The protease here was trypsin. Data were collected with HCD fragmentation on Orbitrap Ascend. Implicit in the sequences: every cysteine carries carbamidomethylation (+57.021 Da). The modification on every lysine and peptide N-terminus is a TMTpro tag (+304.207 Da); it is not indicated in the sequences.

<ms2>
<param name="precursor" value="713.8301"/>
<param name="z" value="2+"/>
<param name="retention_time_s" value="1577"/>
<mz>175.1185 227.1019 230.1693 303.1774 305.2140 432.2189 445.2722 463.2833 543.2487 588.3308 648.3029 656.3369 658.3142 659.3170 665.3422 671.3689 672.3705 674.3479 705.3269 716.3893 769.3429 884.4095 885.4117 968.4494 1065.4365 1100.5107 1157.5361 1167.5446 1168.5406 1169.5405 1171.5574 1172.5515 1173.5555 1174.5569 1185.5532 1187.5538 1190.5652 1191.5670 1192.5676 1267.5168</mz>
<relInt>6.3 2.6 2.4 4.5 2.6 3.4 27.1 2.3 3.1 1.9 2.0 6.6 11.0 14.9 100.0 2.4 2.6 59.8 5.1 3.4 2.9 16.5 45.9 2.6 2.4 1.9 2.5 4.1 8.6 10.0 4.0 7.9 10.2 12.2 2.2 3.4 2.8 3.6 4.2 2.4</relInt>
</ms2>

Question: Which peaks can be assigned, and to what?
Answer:
175.1185,y1
303.1774,y3
432.2189,y4
658.3142,y6
884.4095,y8
543.2487,b2
769.3429,b4
445.2722,b2-H3PO4
671.3689,b4-H3PO4
305.2140,whole tag

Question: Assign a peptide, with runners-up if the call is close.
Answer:
1) GT[+79.9663]PEPEEAGR 0.99

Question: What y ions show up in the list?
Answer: y1, y3, y4, y6 and y8.

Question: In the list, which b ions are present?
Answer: b2 and b4.

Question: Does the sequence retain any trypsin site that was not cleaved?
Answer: None were missed.